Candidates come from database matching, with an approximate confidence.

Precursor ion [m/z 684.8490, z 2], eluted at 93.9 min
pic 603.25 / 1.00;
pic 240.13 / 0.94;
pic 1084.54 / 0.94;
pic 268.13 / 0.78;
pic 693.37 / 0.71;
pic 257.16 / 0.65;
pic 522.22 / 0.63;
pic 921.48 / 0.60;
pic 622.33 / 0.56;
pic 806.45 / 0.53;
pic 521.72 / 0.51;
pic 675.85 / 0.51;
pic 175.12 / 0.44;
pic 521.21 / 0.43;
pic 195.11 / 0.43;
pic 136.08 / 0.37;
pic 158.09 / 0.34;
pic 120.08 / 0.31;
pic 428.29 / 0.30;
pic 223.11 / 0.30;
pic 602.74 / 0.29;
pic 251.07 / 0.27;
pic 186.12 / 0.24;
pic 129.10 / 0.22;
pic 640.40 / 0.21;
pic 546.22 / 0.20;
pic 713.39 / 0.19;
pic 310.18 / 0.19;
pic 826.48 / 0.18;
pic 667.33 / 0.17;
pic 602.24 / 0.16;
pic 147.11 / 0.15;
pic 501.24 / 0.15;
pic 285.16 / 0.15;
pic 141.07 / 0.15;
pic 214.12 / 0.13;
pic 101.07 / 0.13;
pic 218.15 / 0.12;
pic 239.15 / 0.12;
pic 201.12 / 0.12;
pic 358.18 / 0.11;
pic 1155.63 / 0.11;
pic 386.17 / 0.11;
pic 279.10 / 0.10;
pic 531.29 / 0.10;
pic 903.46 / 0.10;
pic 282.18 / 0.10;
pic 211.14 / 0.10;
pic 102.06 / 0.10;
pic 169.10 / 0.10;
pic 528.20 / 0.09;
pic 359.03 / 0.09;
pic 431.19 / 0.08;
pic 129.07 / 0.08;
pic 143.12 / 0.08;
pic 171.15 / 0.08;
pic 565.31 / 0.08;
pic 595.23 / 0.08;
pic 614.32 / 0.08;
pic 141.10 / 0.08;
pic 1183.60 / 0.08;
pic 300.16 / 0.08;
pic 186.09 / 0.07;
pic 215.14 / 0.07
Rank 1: [+57.0215]-QVYDLAGTFAAR [0.50]
Precursor neutral mass: 1367.683 Da
Annotated peaks:
pic 603.25 / 1.00 [n/a];
pic 240.13 / 0.94 [n/a];
pic 1084.54 / 0.94 [y10];
pic 268.13 / 0.78 [b2-NH3];
pic 693.37 / 0.71 [y7];
pic 257.16 / 0.65 [a2];
pic 522.22 / 0.63 [n/a];
pic 921.48 / 0.60 [y9];
pic 622.33 / 0.56 [y6];
pic 806.45 / 0.53 [y8];
pic 521.72 / 0.51 [n/a];
pic 675.85 / 0.51 [parent-H2O++];
pic 175.12 / 0.44 [y1];
pic 521.21 / 0.43 [n/a];
pic 195.11 / 0.43 [n/a];
pic 136.08 / 0.37 [immonium Y];
pic 158.09 / 0.34 [a1];
pic 120.08 / 0.31 [immonium F];
pic 428.29 / 0.30 [n/a];
pic 223.11 / 0.30 [n/a];
pic 602.74 / 0.29 [n/a];
pic 251.07 / 0.27 [n/a];
pic 186.12 / 0.24 [n/a];
pic 129.10 / 0.22 [n/a];
pic 640.40 / 0.21 [n/a];
pic 546.22 / 0.20 [b4-NH3];
pic 713.39 / 0.19 [n/a];
pic 310.18 / 0.19 [n/a];
pic 826.48 / 0.18 [n/a];
pic 667.33 / 0.17 [n/a];
pic 602.24 / 0.16 [n/a];
pic 147.11 / 0.15 [n/a];
pic 501.24 / 0.15 [n/a];
pic 285.16 / 0.15 [b2];
pic 141.07 / 0.15 [n/a];
pic 214.12 / 0.13 [n/a];
pic 101.07 / 0.13 [immonium Q];
pic 218.15 / 0.12 [n/a];
pic 239.15 / 0.12 [n/a];
pic 201.12 / 0.12 [n/a];
pic 358.18 / 0.11 [n/a];
pic 1155.63 / 0.11 [n/a];
pic 386.17 / 0.11 [n/a];
pic 279.10 / 0.10 [internal YD];
pic 531.29 / 0.10 [n/a];
pic 903.46 / 0.10 [y9-H2O];
pic 282.18 / 0.10 [n/a];
pic 211.14 / 0.10 [n/a];
pic 102.06 / 0.10 [n/a];
pic 169.10 / 0.10 [n/a];
pic 528.20 / 0.09 [n/a];
pic 359.03 / 0.09 [n/a];
pic 431.19 / 0.08 [b3-NH3];
pic 129.07 / 0.08 [internal AG];
pic 143.12 / 0.08 [n/a];
pic 171.15 / 0.08 [n/a];
pic 565.31 / 0.08 [y5];
pic 595.23 / 0.08 [n/a];
pic 614.32 / 0.08 [n/a];
pic 141.10 / 0.08 [n/a];
pic 1183.60 / 0.08 [y11];
pic 300.16 / 0.08 [y3-NH3];
pic 186.09 / 0.07 [b1];
pic 215.14 / 0.07 [n/a]

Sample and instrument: Sample from Chlorella vulgaris. Enzyme used for proteolysis: trypsin. Instrument: Q Exactive; fragmentation: HCD.